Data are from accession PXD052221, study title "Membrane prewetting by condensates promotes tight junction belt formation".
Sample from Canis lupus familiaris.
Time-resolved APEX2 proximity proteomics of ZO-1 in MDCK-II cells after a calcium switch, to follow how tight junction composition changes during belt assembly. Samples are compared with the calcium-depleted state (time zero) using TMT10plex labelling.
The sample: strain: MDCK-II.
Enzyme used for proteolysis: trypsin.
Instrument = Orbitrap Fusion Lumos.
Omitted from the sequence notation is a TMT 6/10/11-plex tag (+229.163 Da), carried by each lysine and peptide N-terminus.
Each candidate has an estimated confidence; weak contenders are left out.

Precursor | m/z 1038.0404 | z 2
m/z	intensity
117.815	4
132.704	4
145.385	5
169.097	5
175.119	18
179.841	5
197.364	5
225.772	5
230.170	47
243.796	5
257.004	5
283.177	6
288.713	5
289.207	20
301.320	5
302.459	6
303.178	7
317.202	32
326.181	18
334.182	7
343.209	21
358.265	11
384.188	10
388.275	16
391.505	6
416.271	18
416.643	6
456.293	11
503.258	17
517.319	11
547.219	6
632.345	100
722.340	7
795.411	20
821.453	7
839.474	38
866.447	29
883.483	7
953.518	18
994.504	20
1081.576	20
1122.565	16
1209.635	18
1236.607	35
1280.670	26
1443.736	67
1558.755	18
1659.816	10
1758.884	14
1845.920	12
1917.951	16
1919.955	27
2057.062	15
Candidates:
* SVTDYAQQNPASQLPAR [99%]
Formula: C86[13C]4H144N25[15N]O30
Monoisotopic mass: 2074.0646 Da
Mass error: +0.8 ppm
Bond coverage: 12 of 16
Source protein: Unconventional myosin-VI (MYO6, A0A8P0T9C5)
Location: 1142-1158
Organism: Canis lupus
Labelled peaks:
m/z 169.097: PA internal
m/z 175.119: y1
m/z 230.170: cleaved tag
m/z 289.207: a1
m/z 317.202: b1
m/z 326.181: y3-NH3
m/z 343.209: y3
m/z 384.188: PASQ internal
m/z 388.275: a2
m/z 416.271: b2
m/z 456.293: y4
m/z 517.319: b3
m/z 632.345: b4
m/z 795.411: b5
m/z 839.474: y8
m/z 866.447: b6
m/z 953.518: y9
m/z 994.504: b7
m/z 1081.576: y10
m/z 1122.565: b8
m/z 1209.635: y11
m/z 1236.607: b9
m/z 1280.670: y12
m/z 1443.736: y13
m/z 1558.755: y14
m/z 1659.816: y15
m/z 1758.884: y16